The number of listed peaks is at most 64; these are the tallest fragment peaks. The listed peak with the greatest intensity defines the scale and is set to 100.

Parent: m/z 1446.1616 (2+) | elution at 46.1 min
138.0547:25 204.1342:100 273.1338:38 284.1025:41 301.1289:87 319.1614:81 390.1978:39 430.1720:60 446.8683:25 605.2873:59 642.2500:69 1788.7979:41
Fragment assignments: 204.1342 (y2 +GK), 319.1614 (y3 +N[Deamidated]), 390.1978 (y4 +A), 605.2873 (y7 +SGA), 301.1289 (b2 +NW), 430.1720 (b3 +E), 284.1025 (b2-NH3), 642.2500 (b5-H2O), 273.1338 (a2)
Candidate peptides:
1. NWETEITTQPDGGKAENC[Carbamidomethyl]AALSGAAN[Deamidated]GK (confidence 90%)
Theoretical neutral mass: 2890.3039 Da | Error: +1.6 ppm | Matched intensity: 86% | Backbone bonds with an ion: 6 of 27 | From protein: Tetranectin (Clec3b, P43025)

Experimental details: The sample is from Mus musculus. Conditions of this sample: strain: CD1; material: plasma; extract: heparin-bound fraction; health: normal pancreas. Digestion was done with trypsin. The instrument was Q Exactive.